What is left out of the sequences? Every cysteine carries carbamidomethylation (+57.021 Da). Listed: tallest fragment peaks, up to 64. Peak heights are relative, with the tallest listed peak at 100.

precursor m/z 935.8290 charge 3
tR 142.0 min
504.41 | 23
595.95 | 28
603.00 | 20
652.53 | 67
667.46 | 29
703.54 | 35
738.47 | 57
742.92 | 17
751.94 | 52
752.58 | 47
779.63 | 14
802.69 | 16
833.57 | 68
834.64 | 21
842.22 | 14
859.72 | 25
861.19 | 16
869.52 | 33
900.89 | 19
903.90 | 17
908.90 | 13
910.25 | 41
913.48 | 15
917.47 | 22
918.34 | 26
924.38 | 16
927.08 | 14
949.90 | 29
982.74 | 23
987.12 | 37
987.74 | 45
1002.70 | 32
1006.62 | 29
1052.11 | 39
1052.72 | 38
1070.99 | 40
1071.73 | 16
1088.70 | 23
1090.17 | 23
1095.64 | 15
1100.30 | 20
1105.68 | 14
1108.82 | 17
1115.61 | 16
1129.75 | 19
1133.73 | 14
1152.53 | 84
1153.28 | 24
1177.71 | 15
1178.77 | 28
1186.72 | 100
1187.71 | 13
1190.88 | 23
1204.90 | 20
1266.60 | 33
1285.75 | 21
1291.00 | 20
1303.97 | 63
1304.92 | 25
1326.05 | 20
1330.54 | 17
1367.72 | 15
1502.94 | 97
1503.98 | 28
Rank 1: RVSPFFVPM[Oxidation]LIPDMATGQVSIDLGAK
How sure: 0.90
Formula: C127H205N31O36S2; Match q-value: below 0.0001; Precursor neutral mass: 2804.465 Da
Labelled peaks:
| m/z | ion |
|---|---|
| 595.95 | b10^2 |
| 652.53 | b11^2 |
| 703.54 | y7 |
| 751.94 | y15^2 |
| 802.69 | y8 |
| 833.57 | b7 |
| 834.64 | b7 M+1 |
| 859.72 | b15^2 |
| 910.25 | b16^2 |
| 987.12 | y19^2 |
| 987.74 | y10 |
| 1002.70 | b18^2 |
| 1052.11 | b19^2 |
| 1071.73 | y11-NH3 |
| 1088.70 | y11 |
| 1095.64 | b20^2 |
| 1152.53 | b21^2 |
| 1190.88 | b10 |
| 1266.60 | b23^2 |
| 1285.75 | b11-H2O or b24-H2O^2 |
| 1291.00 | y13 |
| 1303.97 | b11 |
| 1304.92 | b11 M+1 |
| 1330.54 | b25^2 |
| 1502.94 | y15 |
| 1503.98 | y15 M+1 |

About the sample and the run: Sample: Staphylococcus aureus subsp. aureus str. Newman. The sample: strain: Newman; material: cells; medium: chemically defined medium without methionine; treatment: methionine addition after methionine deprivation; dose: 10 mM methionine; time: 60 min after methionine addition; method: Orbitrap Elite, label-free. Proteolysis was carried out with trypsin. How were the ions fragmented? By CID. MS2 resolution: low (0.5 m/z tolerance).